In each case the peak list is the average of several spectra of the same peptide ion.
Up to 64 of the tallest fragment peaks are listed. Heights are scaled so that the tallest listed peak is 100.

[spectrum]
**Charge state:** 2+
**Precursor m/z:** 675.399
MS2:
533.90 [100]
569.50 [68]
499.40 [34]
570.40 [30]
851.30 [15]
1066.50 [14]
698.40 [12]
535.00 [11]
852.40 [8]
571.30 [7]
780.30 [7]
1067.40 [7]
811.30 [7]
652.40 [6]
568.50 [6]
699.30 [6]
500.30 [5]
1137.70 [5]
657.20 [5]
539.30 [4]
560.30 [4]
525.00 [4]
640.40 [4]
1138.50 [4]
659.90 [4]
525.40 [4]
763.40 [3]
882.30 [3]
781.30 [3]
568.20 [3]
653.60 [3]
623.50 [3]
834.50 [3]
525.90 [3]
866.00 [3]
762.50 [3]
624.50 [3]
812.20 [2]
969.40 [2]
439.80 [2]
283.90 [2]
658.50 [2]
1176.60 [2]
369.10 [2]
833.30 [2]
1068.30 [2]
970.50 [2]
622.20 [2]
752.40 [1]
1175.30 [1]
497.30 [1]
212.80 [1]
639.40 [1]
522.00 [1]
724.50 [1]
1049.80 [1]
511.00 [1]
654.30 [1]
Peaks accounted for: y4 at 499.40, y4 iso1 at 500.30, y10++ at 533.90, b6 at 539.30, y11++ at 569.50, b7 at 652.40, b7 iso1 at 653.60, y6 at 698.40, y6 iso1 at 699.30, b8-H2O at 762.50, b8-NH3 at 763.40, b8 at 780.30, b8 iso1 at 781.30, b9-NH3 at 834.50, b9 at 851.30, b9 iso1 at 852.40, y9 at 969.40, y9 iso1 at 970.50, y10 at 1066.50, y10 iso1 at 1067.40, y11 at 1137.70, y11 iso1 at 1138.50
Possible peptides:
* LVAPSALQAPINR 99%
Modifications: none

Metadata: Species sampled: Escherichia coli. Which fragmentation method? CID. The fragment scans are low resolution (about ±0.5 m/z).